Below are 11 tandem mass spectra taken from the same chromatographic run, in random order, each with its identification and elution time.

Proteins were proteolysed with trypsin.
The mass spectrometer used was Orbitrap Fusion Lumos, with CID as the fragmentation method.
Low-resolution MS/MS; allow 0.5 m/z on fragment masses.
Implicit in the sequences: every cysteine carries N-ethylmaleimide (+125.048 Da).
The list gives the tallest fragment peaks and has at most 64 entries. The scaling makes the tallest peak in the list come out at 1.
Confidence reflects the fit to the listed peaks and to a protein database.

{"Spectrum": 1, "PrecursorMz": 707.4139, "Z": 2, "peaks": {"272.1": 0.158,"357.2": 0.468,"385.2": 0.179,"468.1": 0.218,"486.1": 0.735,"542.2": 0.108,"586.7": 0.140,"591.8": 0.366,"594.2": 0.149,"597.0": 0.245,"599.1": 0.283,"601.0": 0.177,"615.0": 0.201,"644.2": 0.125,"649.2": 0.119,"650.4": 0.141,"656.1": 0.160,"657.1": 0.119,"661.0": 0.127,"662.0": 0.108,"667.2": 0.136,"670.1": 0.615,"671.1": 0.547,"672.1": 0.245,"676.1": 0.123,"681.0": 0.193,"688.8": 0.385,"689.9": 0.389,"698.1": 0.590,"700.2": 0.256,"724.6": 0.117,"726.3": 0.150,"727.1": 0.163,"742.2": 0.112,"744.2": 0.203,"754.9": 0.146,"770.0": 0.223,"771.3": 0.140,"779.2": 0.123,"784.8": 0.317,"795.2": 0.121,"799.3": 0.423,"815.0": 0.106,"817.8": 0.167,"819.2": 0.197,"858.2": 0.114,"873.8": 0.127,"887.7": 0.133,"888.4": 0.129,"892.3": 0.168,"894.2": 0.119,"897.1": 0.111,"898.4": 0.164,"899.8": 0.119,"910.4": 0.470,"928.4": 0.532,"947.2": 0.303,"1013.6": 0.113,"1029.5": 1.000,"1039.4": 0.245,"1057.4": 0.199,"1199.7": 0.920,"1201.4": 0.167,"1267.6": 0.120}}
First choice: TLGLTEVTIEPLK (confident, 99%)
Labelled peaks: 272.1: b(3) | 357.2: y(3) | 385.2: b(4) | 468.1: b(5)-H2O or y(4)-H2O | 486.1: y(4) or b(5) | 597.0: b(6)-H2O | 599.1: y(5) | 615.0: b(6) | 698.1: prec-H2O^2 | 700.2: y(6) | 799.3: y(7) | 910.4: b(9)-H2O | 928.4: y(8) | 1029.5: y(9) | 1039.4: b(10)-H2O | 1057.4: b(10) | 1199.7: y(11) | 1267.6: b(12)
Recorded at 89.9 min

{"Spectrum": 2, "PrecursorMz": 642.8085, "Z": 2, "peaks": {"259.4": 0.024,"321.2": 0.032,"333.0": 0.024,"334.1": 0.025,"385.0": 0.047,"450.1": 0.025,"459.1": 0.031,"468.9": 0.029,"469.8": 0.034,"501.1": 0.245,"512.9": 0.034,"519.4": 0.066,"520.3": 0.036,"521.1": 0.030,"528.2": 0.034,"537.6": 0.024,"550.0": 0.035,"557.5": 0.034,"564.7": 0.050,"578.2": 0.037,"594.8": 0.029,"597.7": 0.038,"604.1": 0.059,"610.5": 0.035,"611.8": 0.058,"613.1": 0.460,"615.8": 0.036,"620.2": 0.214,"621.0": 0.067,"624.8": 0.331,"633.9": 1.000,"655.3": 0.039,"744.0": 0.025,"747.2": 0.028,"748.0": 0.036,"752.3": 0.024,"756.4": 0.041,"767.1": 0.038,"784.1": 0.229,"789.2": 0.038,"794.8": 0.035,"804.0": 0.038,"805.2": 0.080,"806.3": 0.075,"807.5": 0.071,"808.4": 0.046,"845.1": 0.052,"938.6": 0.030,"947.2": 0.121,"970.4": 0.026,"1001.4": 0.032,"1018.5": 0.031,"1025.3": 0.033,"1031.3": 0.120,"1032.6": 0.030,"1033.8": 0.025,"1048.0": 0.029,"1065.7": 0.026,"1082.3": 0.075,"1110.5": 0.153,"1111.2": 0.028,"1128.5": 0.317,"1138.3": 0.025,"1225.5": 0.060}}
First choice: RPWTNEYYR (confident, 99%)
Labelled peaks: 501.1: y(3) | 613.1: y(4)-NH3 | 633.9: prec-H2O^2 | 655.3: b(5) | 784.1: b(6) | 845.1: y(6) | 947.2: b(7) | 1031.3: y(7) | 1110.5: b(8) | 1128.5: y(8)
Recorded at 12.9 min

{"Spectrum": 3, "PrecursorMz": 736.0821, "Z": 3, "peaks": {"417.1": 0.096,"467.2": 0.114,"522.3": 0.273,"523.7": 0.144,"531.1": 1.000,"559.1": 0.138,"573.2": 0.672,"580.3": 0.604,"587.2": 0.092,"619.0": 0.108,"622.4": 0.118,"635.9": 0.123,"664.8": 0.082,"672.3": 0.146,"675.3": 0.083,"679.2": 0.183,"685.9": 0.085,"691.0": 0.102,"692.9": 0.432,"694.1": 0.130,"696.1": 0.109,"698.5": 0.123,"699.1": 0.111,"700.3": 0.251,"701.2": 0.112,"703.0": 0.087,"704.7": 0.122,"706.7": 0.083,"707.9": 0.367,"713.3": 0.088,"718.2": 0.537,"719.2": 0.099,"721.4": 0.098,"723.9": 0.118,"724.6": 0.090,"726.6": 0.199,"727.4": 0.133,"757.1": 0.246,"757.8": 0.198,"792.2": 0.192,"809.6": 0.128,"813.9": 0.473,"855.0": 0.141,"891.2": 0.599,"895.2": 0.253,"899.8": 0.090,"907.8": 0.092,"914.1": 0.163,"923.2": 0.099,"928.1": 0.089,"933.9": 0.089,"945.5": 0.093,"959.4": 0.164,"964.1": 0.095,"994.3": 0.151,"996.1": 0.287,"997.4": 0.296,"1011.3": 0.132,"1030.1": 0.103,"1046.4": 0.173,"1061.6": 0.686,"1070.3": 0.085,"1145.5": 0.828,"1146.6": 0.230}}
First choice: VLGDLAINHIVPTAVIYQNR (confident, 99%)
Labelled peaks: 417.1: y(3) | 467.2: b(9)^2 | 523.7: b(10)^2 | 531.1: y(9)^2 | 573.2: b(11)^2 | 580.3: y(4) | 672.3: b(13)^2 | 707.9: b(14)^2 | 792.2: y(6) | 813.9: b(16)^2 | 855.0: y(15)^2 | 959.4: b(18)^2 | 997.4: y(18)^2 | 1046.4: b(10) | 1061.6: y(9) | 1145.5: b(11) | 1146.6: b(11) iso1
Recorded at 105.6 min

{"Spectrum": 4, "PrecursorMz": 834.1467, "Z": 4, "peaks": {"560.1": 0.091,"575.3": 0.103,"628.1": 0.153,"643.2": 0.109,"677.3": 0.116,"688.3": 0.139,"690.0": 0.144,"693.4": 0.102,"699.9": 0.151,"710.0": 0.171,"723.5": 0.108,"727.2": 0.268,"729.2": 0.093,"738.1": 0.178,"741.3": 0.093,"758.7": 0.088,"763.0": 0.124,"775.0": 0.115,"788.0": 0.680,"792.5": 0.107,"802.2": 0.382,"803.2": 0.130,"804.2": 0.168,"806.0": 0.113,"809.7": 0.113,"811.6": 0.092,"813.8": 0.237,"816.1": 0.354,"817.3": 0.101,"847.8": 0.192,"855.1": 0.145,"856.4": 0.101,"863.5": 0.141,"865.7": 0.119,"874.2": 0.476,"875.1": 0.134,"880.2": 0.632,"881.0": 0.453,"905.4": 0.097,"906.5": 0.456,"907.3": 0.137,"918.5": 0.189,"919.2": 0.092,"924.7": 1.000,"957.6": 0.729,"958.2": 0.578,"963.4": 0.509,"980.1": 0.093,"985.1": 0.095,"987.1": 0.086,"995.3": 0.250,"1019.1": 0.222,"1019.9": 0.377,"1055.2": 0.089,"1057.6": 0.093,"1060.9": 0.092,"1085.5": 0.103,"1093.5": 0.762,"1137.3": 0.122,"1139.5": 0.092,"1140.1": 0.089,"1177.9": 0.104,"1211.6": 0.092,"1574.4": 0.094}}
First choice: YDALVMVDESHSAGVVGPTGHGVAEQFNAYGR (confident, 99%)
Labelled peaks: 693.4: b(6) | 710.0: b(13)^2 | 727.2: y(6) | 788.0: b(15)^2 | 792.5: b(7) | 880.2: y(17)^2 | 905.4: b(18)-H2O^2 | 958.2: y(19)^2 or y(28)^3 | 1140.1: b(23)^2 | 1211.6: y(11)
Recorded at 81.8 min

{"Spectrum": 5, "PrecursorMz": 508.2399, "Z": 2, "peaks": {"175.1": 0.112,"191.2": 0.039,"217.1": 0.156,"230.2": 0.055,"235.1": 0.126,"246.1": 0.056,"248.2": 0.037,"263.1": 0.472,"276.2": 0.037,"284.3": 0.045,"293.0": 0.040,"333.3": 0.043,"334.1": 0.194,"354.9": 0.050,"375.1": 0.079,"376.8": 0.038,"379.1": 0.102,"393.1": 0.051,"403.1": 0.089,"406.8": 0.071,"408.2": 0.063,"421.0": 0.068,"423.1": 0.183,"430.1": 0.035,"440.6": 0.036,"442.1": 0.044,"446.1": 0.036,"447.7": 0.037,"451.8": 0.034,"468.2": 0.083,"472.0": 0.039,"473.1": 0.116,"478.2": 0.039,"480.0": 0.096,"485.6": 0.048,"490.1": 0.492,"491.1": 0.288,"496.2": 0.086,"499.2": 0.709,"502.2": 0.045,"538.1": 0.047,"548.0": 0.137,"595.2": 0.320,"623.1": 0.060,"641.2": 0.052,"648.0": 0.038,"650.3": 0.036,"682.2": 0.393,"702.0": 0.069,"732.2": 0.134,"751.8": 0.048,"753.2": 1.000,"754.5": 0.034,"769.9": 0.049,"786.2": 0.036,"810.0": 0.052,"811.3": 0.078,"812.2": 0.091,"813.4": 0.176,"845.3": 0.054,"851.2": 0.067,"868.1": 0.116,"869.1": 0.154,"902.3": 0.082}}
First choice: FDASGYEVK (confident, 99%)
Labelled peaks: 246.1: y(2) | 263.1: b(2) | 334.1: b(3) | 375.1: y(3) | 403.1: b(4)-H2O | 421.0: b(4) | 478.2: b(5) | 499.2: prec-H2O^2 | 538.1: y(4) | 595.2: y(5) | 623.1: b(6)-H2O | 641.2: b(6) | 682.2: y(6) | 753.2: y(7) | 868.1: y(8) | 869.1: b(8)
Recorded at 22.0 min

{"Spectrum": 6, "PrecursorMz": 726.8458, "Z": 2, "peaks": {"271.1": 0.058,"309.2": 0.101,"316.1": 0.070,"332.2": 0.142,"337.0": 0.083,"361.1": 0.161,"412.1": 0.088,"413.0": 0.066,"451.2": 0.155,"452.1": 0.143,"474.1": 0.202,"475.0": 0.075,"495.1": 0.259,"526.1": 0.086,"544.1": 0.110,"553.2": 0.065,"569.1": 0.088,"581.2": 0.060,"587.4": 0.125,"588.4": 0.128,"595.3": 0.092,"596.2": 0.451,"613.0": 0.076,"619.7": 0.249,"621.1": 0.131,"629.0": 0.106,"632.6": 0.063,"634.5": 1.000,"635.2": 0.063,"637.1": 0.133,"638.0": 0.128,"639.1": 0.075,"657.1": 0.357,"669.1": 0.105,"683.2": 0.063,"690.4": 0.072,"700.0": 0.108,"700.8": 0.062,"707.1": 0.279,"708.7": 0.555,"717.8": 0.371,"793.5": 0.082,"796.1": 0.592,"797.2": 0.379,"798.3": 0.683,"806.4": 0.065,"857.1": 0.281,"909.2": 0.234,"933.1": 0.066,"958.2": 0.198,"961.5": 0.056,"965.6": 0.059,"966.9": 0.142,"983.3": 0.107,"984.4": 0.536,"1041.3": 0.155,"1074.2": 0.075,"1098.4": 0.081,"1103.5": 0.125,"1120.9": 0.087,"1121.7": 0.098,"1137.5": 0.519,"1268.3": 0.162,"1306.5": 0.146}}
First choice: ALMCLAETYGQK (confident, 99%)
Labelled peaks: 316.1: b(3) | 332.2: y(3) | 495.1: y(4) | 526.1: b(4)-H2O | 544.1: b(4) | 569.1: y(9)^2 | 596.2: y(5) | 634.5: y(10)^2 | 657.1: b(5) | 707.1: y(6)-H2O | 717.8: prec-H2O^2 | 796.1: y(7) | 797.2: y(7) iso1 | 857.1: b(7) | 909.2: y(8) | 958.2: b(8) | 1103.5: b(9)-H2O | 1137.5: y(9) | 1268.3: y(10) | 1306.5: b(11)
Recorded at 65.8 min

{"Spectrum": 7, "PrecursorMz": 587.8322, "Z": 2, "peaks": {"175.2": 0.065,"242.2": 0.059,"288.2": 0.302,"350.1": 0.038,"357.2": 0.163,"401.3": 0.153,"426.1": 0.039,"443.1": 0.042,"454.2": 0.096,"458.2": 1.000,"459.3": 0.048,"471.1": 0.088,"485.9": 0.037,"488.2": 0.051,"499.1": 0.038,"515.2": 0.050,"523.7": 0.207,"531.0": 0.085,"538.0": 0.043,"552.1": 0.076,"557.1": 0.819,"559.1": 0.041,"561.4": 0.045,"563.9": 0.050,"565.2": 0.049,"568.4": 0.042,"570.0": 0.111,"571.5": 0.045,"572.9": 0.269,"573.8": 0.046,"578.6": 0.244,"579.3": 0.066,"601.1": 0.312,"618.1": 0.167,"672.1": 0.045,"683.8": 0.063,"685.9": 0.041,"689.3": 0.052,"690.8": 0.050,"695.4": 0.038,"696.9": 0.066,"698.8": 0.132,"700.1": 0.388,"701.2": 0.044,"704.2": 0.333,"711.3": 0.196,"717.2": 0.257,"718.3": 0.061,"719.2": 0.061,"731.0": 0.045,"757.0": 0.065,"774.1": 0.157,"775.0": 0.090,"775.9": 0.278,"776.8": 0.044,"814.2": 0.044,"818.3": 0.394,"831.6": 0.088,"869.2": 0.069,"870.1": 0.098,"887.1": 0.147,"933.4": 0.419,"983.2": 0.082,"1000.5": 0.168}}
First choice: AGLDNFVGLIR (confident, 99%)
Labelled peaks: 175.2: y(1) | 242.2: b(3) | 288.2: y(2) | 357.2: b(4) | 401.3: y(3) | 443.1: a(5) | 454.2: b(5)-NH3 | 458.2: y(4) | 459.3: y(4) iso1 | 471.1: b(5) | 523.7: y(9)^2 | 557.1: y(5) | 578.6: prec-H2O^2 | 601.1: b(6)-NH3 | 618.1: b(6) | 689.3: a(7) | 704.2: y(6) | 717.2: b(7) | 718.3: b(7) iso1 | 774.1: b(8) | 775.0: b(8) iso1 | 818.3: y(7) | 869.2: b(9)-H2O | 887.1: b(9) | 933.4: y(8) | 1000.5: b(10)
Recorded at 92.9 min

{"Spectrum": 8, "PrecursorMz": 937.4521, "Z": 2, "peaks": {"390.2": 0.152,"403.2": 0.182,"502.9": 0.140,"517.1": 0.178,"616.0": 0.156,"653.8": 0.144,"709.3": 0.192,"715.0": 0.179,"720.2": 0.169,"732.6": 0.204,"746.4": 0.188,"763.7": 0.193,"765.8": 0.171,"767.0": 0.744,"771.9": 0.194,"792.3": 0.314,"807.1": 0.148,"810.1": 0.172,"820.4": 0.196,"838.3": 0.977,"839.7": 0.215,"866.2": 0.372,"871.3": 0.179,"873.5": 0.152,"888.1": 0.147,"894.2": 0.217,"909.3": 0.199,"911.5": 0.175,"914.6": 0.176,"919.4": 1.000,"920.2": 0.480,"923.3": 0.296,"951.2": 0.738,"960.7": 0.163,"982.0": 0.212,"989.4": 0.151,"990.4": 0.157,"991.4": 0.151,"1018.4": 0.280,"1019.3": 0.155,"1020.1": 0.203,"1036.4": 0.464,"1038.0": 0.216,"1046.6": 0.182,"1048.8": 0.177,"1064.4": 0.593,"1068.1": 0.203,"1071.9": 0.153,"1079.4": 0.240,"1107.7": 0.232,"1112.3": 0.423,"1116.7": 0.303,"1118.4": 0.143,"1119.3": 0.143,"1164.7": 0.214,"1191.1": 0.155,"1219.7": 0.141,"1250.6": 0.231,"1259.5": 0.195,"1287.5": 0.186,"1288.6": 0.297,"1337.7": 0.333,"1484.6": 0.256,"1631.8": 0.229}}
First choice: NQFFSSVLIADQDFDK (confident, 99%)
Labelled peaks: 390.2: b(3) | 767.0: y(6) | 792.3: b(7)-H2O | 810.1: b(7) | 838.3: y(7) | 923.3: b(8) | 951.2: y(8) | 1018.4: b(9)-H2O | 1019.3: b(9)-H2O iso1 | 1036.4: b(9) | 1064.4: y(9) | 1250.6: y(11) | 1337.7: y(12) | 1484.6: y(13) | 1631.8: y(14)
Recorded at 103.5 min

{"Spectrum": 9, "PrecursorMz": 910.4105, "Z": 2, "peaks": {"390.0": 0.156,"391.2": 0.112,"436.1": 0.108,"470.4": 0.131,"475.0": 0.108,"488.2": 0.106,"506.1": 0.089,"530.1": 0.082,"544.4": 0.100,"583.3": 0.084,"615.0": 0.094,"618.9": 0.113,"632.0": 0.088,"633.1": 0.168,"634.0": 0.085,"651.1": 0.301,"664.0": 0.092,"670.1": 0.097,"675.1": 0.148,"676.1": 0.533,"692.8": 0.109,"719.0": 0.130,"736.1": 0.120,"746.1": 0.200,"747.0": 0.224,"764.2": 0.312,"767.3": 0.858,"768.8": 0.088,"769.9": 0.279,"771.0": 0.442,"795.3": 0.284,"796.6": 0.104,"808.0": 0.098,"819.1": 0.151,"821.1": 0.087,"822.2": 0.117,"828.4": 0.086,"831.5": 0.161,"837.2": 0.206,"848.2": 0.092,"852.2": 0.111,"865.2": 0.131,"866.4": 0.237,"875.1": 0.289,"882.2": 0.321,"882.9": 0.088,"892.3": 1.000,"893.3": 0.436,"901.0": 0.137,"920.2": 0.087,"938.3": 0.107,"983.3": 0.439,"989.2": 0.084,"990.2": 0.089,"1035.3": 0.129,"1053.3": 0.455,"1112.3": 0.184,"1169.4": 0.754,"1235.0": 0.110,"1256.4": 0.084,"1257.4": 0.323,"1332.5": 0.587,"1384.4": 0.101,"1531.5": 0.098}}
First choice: ASSEIYGETDPSFFGGR (confident, 99%)
Labelled peaks: 436.1: y(4) | 488.2: b(5) | 583.3: y(5) | 633.1: b(6)-H2O | 634.0: b(6)-H2O iso1 | 651.1: b(6) | 670.1: y(6) | 767.3: y(7) | 819.1: b(8)-H2O | 831.5: y(15)^2 | 837.2: b(8) | 865.2: y(8)-NH3 | 882.2: y(8) | 920.2: b(9)-H2O | 938.3: b(9) | 983.3: y(9) | 1035.3: b(10)-H2O | 1053.3: b(10) | 1112.3: y(10) | 1169.4: y(11) | 1332.5: y(12) | 1384.4: b(13) | 1531.5: b(14)
Recorded at 66.5 min

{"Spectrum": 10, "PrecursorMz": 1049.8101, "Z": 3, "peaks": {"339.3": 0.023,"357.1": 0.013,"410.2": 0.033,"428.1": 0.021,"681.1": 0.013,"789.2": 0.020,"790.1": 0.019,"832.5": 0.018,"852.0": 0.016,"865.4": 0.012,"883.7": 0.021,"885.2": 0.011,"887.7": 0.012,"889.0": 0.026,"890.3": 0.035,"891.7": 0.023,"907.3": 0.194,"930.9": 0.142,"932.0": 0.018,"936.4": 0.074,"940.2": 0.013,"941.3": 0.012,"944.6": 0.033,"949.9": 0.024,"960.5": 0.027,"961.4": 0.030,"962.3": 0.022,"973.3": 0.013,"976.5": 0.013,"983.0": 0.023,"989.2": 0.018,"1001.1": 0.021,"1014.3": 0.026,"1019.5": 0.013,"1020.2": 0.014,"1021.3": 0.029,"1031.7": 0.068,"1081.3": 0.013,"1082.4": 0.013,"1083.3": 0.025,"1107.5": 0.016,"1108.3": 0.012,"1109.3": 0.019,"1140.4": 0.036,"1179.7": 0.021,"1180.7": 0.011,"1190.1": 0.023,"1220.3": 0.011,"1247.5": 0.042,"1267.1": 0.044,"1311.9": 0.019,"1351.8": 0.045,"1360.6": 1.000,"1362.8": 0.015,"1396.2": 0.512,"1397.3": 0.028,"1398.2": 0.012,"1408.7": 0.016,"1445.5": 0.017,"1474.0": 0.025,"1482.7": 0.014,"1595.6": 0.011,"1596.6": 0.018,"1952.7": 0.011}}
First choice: EAGVAPEDVDYINAHGTSTFYNDLYETR (confident, 99%)
Labelled peaks: 339.3: b(4)-H2O | 410.2: b(5)-H2O | 428.1: b(5) | 907.3: y(23)^3 | 930.9: y(24)^3 | 1083.3: y(18)^2 | 1140.4: y(19)^2 | 1190.1: y(20)^2 | 1247.5: y(21)^2 | 1351.8: y(23)-H2O^2 | 1360.6: y(23)^2 | 1396.2: y(24)^2 | 1474.0: y(26)^2
Recorded at 90.8 min

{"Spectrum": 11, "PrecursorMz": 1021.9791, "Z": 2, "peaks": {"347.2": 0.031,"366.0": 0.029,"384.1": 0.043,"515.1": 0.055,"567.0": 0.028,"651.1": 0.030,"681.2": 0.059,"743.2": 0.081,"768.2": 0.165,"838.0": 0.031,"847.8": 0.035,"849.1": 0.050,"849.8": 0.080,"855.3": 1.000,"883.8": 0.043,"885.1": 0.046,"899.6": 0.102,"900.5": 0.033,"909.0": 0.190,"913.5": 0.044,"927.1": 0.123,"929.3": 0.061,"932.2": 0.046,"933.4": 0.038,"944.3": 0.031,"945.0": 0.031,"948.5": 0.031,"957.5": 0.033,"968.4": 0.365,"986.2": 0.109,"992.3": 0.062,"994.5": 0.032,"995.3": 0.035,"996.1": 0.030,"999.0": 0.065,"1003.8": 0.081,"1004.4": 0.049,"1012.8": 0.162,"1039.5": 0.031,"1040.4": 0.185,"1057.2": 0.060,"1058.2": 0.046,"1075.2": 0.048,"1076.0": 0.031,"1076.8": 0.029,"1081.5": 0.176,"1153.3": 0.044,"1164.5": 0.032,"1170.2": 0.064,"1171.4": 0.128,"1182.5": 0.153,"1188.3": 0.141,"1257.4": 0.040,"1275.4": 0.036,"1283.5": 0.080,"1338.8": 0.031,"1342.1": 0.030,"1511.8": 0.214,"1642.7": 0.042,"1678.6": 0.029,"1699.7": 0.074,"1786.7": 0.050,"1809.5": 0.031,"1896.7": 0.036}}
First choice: QGASGMCTTLISSNGYLSK (confident, 99%)
Labelled peaks: 347.2: y(3) | 384.1: b(5)-NH3 | 515.1: b(6)-NH3 | 681.2: y(6) | 743.2: b(7)-NH3 | 768.2: y(7) | 855.3: y(8) | 929.3: y(17)^2 | 944.3: b(9)-H2O | 968.4: y(9) | 1012.8: prec-H2O^2 | 1081.5: y(10) | 1164.5: y(11)-H2O | 1171.4: b(11)-NH3 | 1182.5: y(11) | 1188.3: b(11) | 1257.4: b(12)-H2O | 1275.4: b(12) | 1283.5: y(12) | 1511.8: y(13) | 1642.7: y(14) | 1678.6: b(16)-H2O | 1699.7: y(15) | 1786.7: y(16) | 1896.7: b(18)
Recorded at 82.1 min